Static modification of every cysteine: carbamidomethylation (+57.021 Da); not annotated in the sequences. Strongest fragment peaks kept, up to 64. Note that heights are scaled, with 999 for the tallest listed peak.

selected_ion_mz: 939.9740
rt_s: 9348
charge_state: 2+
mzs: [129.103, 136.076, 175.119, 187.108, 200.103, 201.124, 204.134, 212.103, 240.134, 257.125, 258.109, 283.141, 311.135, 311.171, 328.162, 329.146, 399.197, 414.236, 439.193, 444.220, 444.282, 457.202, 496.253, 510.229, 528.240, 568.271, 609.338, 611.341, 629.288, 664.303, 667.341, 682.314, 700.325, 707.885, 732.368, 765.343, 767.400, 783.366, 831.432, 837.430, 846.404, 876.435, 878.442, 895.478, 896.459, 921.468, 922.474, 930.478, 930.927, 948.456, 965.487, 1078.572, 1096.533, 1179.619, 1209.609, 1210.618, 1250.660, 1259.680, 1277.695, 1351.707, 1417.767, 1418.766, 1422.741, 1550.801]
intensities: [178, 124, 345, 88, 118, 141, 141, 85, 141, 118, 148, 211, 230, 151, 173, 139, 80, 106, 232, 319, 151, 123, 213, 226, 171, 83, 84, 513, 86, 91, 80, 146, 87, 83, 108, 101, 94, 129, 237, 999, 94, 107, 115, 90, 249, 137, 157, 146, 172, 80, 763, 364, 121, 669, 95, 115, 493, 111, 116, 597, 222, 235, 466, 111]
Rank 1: EAGAQATATIQPMLSYAR (0.99)
Modifications: none
Precursor mass error: +1.5 ppm
Bonds covered: 12 of 17
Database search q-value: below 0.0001
Precursor neutral mass: 1877.933 Da
Order not fixed by the main ion series: E1-G3, P12-M13, S15-A17
Explained peaks:
* 136.076 = Imm-Y
* 175.119 = y1
* 200.103 = internal-AQ
* 201.124 = internal-LS
* 257.125 = internal-GAQ
* 258.109 = b3
* 311.135 = b4-H2O
* 328.162 = internal-AGAQ
* 329.146 = b4
* 414.236 = internal-ATIQ
* 439.193 = b5-H2O
* 457.202 = b5
* 496.253 = y4
* 510.229 = b6-H2O
* 528.240 = b6
* 609.338 = y5
* 629.288 = b7
* 682.314 = b8-H2O
* 700.325 = b8
* 783.366 = b9-H2O
* 837.430 = y7
* 948.456 = y8-NH3
* 965.487 = y8
* 1078.572 = y9
* 1179.619 = y10
* 1250.660 = y11
* 1351.707 = y12
* 1422.741 = y13
* 1550.801 = y14

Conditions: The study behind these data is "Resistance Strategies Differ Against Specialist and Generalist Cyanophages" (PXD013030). Protease for the digest: trypsin. Fragmentation by HCD; spectra measured on Q Exactive.